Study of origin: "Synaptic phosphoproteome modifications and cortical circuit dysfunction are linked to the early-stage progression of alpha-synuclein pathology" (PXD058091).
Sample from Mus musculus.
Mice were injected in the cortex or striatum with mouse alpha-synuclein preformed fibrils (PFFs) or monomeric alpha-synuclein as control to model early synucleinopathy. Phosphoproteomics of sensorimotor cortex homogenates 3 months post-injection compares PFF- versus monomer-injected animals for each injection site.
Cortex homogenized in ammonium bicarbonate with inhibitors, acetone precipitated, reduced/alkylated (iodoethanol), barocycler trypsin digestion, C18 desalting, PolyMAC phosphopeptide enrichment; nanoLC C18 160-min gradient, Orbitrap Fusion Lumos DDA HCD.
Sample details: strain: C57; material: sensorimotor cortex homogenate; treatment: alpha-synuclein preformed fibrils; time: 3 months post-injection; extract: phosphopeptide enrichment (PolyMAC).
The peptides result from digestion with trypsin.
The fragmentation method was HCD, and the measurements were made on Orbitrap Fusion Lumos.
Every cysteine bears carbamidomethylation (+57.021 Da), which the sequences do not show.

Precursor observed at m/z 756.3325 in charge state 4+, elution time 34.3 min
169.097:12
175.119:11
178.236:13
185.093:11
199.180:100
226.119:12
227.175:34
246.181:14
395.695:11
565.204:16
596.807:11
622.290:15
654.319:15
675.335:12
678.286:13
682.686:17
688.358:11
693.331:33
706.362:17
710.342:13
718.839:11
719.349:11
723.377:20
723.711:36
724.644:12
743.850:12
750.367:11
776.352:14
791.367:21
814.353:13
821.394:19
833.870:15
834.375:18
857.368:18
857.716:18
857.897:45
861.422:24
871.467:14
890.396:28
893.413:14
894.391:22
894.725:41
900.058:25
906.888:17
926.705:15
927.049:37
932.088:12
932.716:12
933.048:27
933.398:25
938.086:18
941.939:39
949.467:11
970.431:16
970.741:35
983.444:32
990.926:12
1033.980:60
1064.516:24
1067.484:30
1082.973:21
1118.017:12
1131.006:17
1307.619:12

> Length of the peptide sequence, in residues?
It has 27 residues.

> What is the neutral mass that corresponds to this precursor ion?
Take the m/z, subtract 1.00728, multiply what remains by 4, and you get 3021.301 Da.

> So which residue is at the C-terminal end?
Residue: lysine (K).

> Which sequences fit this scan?
* ILEGDHGS(+79.97)PAGEIDDEDKDKDETETVK, firm

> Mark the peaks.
{"199.180": "a2", "226.119": "internal-PAG", "227.175": "b2", "246.181": "y2", "596.807": "y10^2", "654.319": "y11^2", "688.358": "y6-18", "706.362": "y6", "718.839": "y12^2", "776.352": "y13^2", "791.367": "b8-98", "821.394": "y7", "833.870": "y14^2", "834.375": "y14^2+i", "890.396": "y15^2", "932.716": "y25^3", "933.048": "y25^3+i", "983.444": "y17^2", "1064.516": "y9", "1067.484": "y19^2", "1307.619": "y11"}

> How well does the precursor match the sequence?
The calculated m/z equals 756.3317; accordingly, the error equals +1.1 ppm.

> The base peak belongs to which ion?
The ion a2 accounts for m/z 199.180: the first 2 residues (IL), charge 1+, minus CO.

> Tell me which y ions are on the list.
y2, y6, y7, y9, y10, y11, y12, y13, y14, y15, y17, y19 and y25.